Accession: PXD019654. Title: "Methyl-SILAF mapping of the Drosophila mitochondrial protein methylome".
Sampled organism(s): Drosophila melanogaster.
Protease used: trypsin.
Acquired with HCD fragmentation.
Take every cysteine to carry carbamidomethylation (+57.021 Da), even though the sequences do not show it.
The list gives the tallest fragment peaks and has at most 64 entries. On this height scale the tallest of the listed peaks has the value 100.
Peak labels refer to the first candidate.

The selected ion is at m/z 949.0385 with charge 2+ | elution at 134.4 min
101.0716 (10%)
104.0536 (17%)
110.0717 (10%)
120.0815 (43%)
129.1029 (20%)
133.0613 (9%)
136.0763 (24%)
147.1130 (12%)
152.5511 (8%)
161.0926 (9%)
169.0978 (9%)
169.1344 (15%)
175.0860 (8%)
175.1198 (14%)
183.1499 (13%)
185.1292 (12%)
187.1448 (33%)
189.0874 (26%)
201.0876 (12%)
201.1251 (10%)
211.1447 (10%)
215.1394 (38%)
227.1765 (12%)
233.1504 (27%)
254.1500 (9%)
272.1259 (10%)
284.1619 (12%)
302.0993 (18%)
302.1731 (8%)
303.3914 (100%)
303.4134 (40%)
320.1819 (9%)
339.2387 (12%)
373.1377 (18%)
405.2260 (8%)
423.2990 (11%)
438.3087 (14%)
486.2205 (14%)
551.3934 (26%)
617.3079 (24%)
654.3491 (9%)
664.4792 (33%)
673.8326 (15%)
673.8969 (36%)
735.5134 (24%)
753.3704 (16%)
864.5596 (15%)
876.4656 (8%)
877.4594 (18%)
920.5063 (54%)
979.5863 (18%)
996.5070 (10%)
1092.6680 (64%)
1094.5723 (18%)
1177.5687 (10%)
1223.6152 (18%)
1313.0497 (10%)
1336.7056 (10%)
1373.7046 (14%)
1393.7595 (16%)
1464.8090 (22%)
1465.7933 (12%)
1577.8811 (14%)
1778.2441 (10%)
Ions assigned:
  233.1504 y2
  320.1819 y3
  339.2387 b3
  438.3087 b4
  551.3934 b5
  664.4792 b6
  735.5134 b7
  864.5596 b8
  979.5863 b9
  1092.6680 b10
  1393.7595 b13
  1464.8090 b14
  1577.8811 b15
  215.1394 y2-18
  302.1731 y3-18
  302.0993 internal DGE
  373.1377 internal DGEA
  423.2990 internal PLVI
Call: KPLVIIAEDIDGEALSTL (prob. 99%)
Molecular formula: C85H145N19O29; Error: +8.9 ppm; Matched intensity: 32%; Organism: Drosophila melanogaster; Residues the ladder does not order: K1-L3, D11-E13, T17-L18